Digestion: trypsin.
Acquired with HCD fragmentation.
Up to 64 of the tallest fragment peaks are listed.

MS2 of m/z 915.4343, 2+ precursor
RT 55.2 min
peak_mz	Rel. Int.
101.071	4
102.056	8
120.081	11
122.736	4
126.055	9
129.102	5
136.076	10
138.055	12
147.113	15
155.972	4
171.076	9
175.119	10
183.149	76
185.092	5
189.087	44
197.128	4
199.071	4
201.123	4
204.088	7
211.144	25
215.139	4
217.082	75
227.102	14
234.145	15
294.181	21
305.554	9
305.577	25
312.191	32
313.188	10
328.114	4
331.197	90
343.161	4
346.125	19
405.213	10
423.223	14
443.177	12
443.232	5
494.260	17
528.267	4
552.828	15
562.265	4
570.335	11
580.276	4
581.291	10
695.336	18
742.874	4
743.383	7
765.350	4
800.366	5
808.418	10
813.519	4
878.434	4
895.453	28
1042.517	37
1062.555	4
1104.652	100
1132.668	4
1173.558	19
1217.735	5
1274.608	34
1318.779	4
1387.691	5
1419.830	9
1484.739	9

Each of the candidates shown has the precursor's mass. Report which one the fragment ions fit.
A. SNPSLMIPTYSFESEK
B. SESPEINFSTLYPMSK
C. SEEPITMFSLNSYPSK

The peptide is SEEPITMFSLNSYPSK (C). Matched ions (b and y): 2 for A, 3 for B and 17 for C.

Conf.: firm, 99%
Peak annotations: 102.056 (imm E); 120.081 (imm F); 129.102 (y1-H2O); 136.076 (imm Y); 147.113 (y1); 183.149 (internal PI-CO); 185.092 (internal PS); 189.087 (a2); 197.128 (internal IT-H2O); 199.071 (b2-H2O); 201.123 (internal SL); 211.144 (internal PI); 215.139 (internal IT); 217.082 (b2); 227.102 (internal EP); 234.145 (y2); 294.181 (internal PIT-H2O); 312.191 (internal PIT); 313.188 (y3-H2O); 328.114 (b3-H2O); 331.197 (y3); 346.125 (b3); 443.177 (b4); 443.232 (internal PITM); 494.260 (y4); 581.291 (y5); 695.336 (y6); 742.874 (y13++); 743.383 (y13++ M+1); 808.418 (y7); 895.453 (y8); 1042.517 (y9); 1173.558 (y10); 1274.608 (y11); 1387.691 (y12); 1484.739 (y13)